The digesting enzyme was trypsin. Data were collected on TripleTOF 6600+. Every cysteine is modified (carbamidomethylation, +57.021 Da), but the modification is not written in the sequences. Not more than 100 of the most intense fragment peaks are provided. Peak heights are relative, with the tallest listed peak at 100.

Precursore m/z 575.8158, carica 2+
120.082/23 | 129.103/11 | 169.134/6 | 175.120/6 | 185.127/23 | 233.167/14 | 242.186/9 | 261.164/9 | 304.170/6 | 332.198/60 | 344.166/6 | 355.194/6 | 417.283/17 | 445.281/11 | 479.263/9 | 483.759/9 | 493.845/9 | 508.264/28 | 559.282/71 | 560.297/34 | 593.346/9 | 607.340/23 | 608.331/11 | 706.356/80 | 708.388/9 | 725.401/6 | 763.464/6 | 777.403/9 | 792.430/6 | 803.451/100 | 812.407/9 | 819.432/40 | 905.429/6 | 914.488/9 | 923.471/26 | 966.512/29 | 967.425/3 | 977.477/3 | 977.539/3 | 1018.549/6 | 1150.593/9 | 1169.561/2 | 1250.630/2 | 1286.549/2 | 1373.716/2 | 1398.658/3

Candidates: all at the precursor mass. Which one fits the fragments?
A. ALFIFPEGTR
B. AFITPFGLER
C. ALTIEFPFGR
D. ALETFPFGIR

A (ALFIFPEGTR). Per candidate, the matched b and y ions number 9 for A, 3 for B, 4 for C and 4 for D.

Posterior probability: 99%
Fragment matches:
mz,ion
120.082,imm F
175.120,y1
185.127,b2
332.198,b3
445.281,b4
483.759,y8^2
559.282,y5
706.356,y6
819.432,y7
966.512,y8